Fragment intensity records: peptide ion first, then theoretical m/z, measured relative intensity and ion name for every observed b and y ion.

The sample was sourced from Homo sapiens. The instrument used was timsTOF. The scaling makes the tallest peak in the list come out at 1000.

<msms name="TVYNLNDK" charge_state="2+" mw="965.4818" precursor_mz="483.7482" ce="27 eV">
<mz_values>376.183 478.230 489.267 603.310 766.373 865.441</mz_values>
<intensity_values>534 167 120 65 1000 193</intensity_values>
<ann>"y3" "b4" "y4" "y5" "y6" "y7"</ann>
</msms>

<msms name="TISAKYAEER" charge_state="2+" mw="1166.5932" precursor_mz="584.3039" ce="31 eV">
<mz_values>501.303 504.241 667.305 735.404 795.400 866.437 953.469</mz_values>
<intensity_values>399 589 1000 325 423 325 607</intensity_values>
<ann>"b5" "y4" "y5" "b7" "y6" "y7" "y8"</ann>
</msms>

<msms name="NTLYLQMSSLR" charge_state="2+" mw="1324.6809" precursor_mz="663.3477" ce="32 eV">
<mz_values>462.267 593.308 605.329 721.366 733.388 834.450 997.514 1110.598</mz_values>
<intensity_values>709 1000 81 919 234 541 766 306</intensity_values>
<ann>"y4" "y5" "b5" "y6" "b6" "y7" "y8" "y9"</ann>
</msms>

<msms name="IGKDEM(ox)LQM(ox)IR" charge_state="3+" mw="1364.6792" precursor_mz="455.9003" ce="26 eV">
<mz_values>414.235 435.238 543.277 563.297 596.291 626.805 676.381 690.313 803.397 952.459 1067.486</mz_values>
<intensity_values>68 829 486 555 719 767 1000 370 596 397 671</intensity_values>
<ann>"b4" "y3" "b5" "y4" "b10^2+" "y10^2+" "y5" "b6" "b7" "y7" "y8"</ann>
</msms>

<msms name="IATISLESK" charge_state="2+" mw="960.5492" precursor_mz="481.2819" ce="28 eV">
<mz_values>286.176 363.187 476.271 563.304 676.388 777.435 848.472</mz_values>
<intensity_values>489 516 332 834 290 1000 461</intensity_values>
<ann>"b3" "y3" "y4" "y5" "y6" "y7" "y8"</ann>
</msms>

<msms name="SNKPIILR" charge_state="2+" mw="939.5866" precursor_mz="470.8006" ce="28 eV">
<mz_values>330.177 401.287 427.230 514.371 611.424 739.519</mz_values>
<intensity_values>68 104 50 65 1000 70</intensity_values>
<ann>"b3" "y3" "b4" "y4" "y5" "y6"</ann>
</msms>

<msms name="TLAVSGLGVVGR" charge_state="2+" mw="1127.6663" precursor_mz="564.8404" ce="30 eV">
<mz_values>215.139 286.176 331.209 385.245 430.277 472.277 487.299 600.383 657.404 744.436 843.505 897.540 914.542 1027.626</mz_values>
<intensity_values>343 218 286 222 210 306 1000 286 444 194 807 234 161 278</intensity_values>
<ann>"b2" "b3" "y3" "b4" "y4" "b5" "y5" "y6" "y7" "y8" "y9" "b10" "y10" "y11"</ann>
</msms>

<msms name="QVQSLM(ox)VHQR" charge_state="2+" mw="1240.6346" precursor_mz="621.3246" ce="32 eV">
<mz_values>440.236 799.424 886.456 1014.515 1113.583</mz_values>
<intensity_values>548 726 1000 643 869</intensity_values>
<ann>"y3" "y6" "y7" "y8" "y9"</ann>
</msms>

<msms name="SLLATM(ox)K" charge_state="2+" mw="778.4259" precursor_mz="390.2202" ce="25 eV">
<mz_values>294.148 395.196 466.233 579.317 692.401</mz_values>
<intensity_values>435 1000 373 612 306</intensity_values>
<ann>"y2" "y3" "y4" "y5" "y6"</ann>
</msms>

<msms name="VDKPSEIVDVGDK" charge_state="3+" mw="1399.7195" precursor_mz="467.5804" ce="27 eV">
<mz_values>319.161 533.257 632.325 656.325 745.409 769.409 874.452 961.484 1058.536</mz_values>
<intensity_values>1000 717 967 478 761 739 957 446 120</intensity_values>
<ann>"y3" "y5" "y6" "b6" "y7" "b7" "y8" "y9" "y10"</ann>
</msms>

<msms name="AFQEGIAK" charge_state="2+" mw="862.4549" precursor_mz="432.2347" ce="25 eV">
<mz_values>218.150 331.234 388.255 476.214 517.298 645.357 792.425</mz_values>
<intensity_values>534 373 441 435 689 1000 478</intensity_values>
<ann>"y2" "y3" "y4" "b4" "y5" "y6" "y7"</ann>
</msms>

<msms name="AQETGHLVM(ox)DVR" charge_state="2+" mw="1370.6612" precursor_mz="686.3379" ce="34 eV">
<mz_values>274.187 329.146 430.193 624.274 635.318 737.358 885.461 942.483 1043.530 1098.488</mz_values>
<intensity_values>1000 454 557 814 649 351 794 711 485 505</intensity_values>
<ann>"y2" "b3" "b4" "b6" "y5" "b7" "y7" "y8" "y9" "b10"</ann>
</msms>

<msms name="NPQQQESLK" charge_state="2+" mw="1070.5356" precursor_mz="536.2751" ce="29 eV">
<mz_values>347.229 476.271 596.279 604.330 732.389 812.353 860.447 957.500</mz_values>
<intensity_values>958 553 776 755 1000 542 372 745</intensity_values>
<ann>"y3" "y4" "b5" "y5" "y6" "b7" "y7" "y8"</ann>
</msms>

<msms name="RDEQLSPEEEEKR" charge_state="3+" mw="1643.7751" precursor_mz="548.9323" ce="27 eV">
<mz_values>321.664 401.178 410.196 432.257 458.722 502.238 529.237 561.299 642.321 690.342 729.353 819.384 916.437 1003.469</mz_values>
<intensity_values>350 233 508 107 518 312 1000 246 839 230 287 189 91 167</intensity_values>
<ann>"b5^2+" "b3" "y6^2+" "y3" "y7^2+" "y8^2+" "b4" "y4" "b5" "y5" "b6" "y6" "y7" "y8"</ann>
</msms>